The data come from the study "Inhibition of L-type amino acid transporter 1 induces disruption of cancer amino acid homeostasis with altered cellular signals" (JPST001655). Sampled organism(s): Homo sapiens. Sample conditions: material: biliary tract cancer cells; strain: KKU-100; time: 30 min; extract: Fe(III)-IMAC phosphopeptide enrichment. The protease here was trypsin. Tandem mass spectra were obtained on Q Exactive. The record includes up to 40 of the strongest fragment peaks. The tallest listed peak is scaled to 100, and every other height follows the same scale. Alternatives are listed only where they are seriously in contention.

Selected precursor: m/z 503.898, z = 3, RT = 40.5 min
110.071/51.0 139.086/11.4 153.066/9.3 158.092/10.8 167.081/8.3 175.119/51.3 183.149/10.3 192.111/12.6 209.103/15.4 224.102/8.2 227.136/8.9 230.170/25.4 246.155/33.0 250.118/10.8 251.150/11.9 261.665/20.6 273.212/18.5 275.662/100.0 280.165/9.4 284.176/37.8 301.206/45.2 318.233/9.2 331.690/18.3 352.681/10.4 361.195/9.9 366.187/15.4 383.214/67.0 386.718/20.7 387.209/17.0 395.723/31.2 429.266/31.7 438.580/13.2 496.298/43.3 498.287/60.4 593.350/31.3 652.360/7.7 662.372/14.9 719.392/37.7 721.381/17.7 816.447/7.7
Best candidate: [TMT6plex]-AQS[Phospho]PGS[Phospho]PLHAR (prob. 99%)
Modifications: a TMT 6/10/11-plex tag on the N-terminus, phosphorylation on S3 and phosphorylation on S6
Chemical formula: C55[13C]4H99N18[15N]O23P2
Intensity explained: 63%
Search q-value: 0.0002
Protein's organism: Homo sapiens
Ions assigned: 175.119 -> y1; 246.155 -> y2; 383.214 -> y3; 192.111 -> y3 2+; 496.298 -> y4; 593.350 -> y5; 301.206 -> b1; 429.266 -> b2; 158.092 -> y1-NH3; 366.187 -> y3-NH3; 662.372 -> y6-H3PO4; 331.690 -> y6-H3PO4 2+; 719.392 -> y7-H3PO4; 816.447 -> y8-H3PO4; 498.287 -> b3-H3PO4; 652.360 -> b5-H3PO4; 273.212 -> a1; 209.103 -> internal-HA; 251.150 -> internal-LH; 110.071 -> immonium H; 230.170 -> whole tag